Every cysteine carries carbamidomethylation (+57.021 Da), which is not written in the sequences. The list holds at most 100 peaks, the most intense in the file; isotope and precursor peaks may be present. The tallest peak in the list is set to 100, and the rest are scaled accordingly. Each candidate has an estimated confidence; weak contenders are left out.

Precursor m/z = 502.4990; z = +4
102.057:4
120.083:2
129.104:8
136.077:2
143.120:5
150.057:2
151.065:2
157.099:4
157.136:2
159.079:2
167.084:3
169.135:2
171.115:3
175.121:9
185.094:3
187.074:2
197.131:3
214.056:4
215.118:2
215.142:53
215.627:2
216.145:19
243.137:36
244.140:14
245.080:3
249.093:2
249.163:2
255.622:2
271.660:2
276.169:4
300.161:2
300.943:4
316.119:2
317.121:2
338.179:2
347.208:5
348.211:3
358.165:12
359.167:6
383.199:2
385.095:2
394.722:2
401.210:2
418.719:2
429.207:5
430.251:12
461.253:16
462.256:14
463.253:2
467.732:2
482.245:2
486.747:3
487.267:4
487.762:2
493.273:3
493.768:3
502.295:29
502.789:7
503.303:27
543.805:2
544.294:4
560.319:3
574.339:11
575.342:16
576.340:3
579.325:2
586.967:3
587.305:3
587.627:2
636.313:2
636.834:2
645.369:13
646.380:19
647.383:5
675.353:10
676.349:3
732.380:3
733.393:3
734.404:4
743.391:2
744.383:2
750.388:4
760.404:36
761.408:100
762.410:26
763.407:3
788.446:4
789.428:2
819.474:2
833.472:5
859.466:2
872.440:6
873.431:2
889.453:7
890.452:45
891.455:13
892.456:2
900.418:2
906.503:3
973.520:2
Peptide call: TM(+15.99)DENKDALNALDEQKR - probable
Monoisotopic mass: 2005.9375 Da
Precursor error: +14.6 ppm
Intensity explained: 7%
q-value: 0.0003
From protein: 3D domain-containing protein (RAK27_02780, A0AAW9JVB1)
Precursor neutral mass: 2005.967 Da
Stretches of unproven order: T1-M2, D3-K6, E14-K16
What each peak is: immonium E (102.057), y1+ (175.121), b2-CH4SO+ (185.094), b2+ (249.093), y4-H2O++ (271.660), y5++ (338.179), y6++ (394.722), y8++ (487.267), y9++ (543.805), y4+ (560.319), y10++ (579.325), y15+++ (586.967), y15+++ iso1 (587.305), y11++ (636.834), y5+ (675.353), y7+ (859.466), y8+ (973.520)

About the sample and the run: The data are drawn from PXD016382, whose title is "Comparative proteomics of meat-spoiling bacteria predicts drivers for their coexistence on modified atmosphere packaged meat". Conditions of this sample: material: bacterial cells; medium: meat simulation medium; time: exponential growth phase. enzyme=trypsin. Spectra were acquired by HCD fragmentation; the instrument was Q Exactive HF-X.